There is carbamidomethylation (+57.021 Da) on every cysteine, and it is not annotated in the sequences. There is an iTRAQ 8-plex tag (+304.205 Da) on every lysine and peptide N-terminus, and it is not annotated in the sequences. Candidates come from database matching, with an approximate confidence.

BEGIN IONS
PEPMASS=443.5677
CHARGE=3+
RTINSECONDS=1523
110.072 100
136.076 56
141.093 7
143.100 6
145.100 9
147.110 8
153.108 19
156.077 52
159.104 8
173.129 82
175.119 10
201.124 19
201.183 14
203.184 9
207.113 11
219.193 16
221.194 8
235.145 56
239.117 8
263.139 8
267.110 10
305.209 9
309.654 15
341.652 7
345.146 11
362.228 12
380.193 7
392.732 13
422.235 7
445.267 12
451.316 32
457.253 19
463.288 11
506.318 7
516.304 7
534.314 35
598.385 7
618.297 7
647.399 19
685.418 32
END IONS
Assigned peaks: 156.08 y1, 341.65 y5++, 362.23 b1, 463.29 b2, 534.31 b3, 647.40 b4, 392.73 b5++, 457.25 b6++, 618.30 y5-CH4SO, 309.65 y5-CH4SO++, 445.27 b2-H2O, 516.30 b3-H2O, 506.32 a3, 422.24 precursor-CH4SO+++, 380.19 IHE internal, 110.07 Imm-H, 305.21 tag ion
Peptide: GTAIHELM[Oxidation]H, firm, 99%
Molecular formula: C50[13C]7H93N16[15N]O17S
Monoisotopic mass: 1327.6861 Da
Precursor error: -3.6 ppm
Bonds covered: 7 of 8
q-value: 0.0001
From protein: Metalloendopeptidase (C7M84_020532, A0A3R7QAF3)
Residues: 147-155

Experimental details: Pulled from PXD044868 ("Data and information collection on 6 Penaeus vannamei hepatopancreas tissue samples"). The sample comes from Penaeus vannamei. Hepatopancreas protein extraction, iTRAQ labelling of pooled subgroups (3 per group), LC-MS/MS on a Q Exactive HF. Sample details: material: hepatopancreas; treatment: white spot syndrome virus infection; time: 12 h post infection. The protease here was trypsin. Source instrument: Q Exactive HF.